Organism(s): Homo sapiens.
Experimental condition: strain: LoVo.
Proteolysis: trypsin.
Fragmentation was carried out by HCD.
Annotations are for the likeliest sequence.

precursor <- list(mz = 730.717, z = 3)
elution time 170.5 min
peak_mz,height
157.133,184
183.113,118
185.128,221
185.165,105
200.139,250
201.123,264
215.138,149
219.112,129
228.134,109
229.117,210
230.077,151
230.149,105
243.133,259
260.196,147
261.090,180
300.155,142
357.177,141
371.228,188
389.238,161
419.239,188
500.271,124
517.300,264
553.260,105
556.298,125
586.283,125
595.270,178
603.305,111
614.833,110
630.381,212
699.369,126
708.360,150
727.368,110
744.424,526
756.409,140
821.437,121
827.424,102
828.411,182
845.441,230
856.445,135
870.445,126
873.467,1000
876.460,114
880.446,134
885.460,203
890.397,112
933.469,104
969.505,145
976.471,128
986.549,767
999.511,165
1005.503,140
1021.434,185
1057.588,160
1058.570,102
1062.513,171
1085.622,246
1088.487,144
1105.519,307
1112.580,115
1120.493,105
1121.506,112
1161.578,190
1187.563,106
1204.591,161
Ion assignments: y2 260.196 | y3 389.238 | y4 517.300 | y5 630.381 | y6 744.424 | y7 873.467 | y8 986.549 | y9 1085.622 | b5 603.305 | b7 845.441 | b8 976.471 | b9 1105.519 | b9^2 553.260 | b10 1204.591 | y3-18 371.228 | y4-17 500.271 | y7-17 856.445 | b5-17 586.283 | b6-17 699.369 | b7-18 827.424 | b7-17 828.411 | b9-17 1088.487 | b10-17 1187.563 | internal-NL-28 200.139 | internal-EV-28 201.123 | internal-LE-28 215.138 | internal-NL 228.134 | internal-EV 229.117 | internal-LE 243.133 | internal-EM 261.090 | internal-LEN 357.177
Putative peptide: (carb)-TKDSKLEMEVLENLQELK (85%); alternatively TKDSK(carb)LEMEVLENLQELK (10%)
Positional isomers that this scan does not fully resolve.
Modified residues: carbamylation on the N-terminus; Chemical formula: C93H160N24O34S; Bond coverage: 11 of 17; Taxon: Homo sapiens; Residues the ladder does not order: T1-K5, L6-E7, L17-K18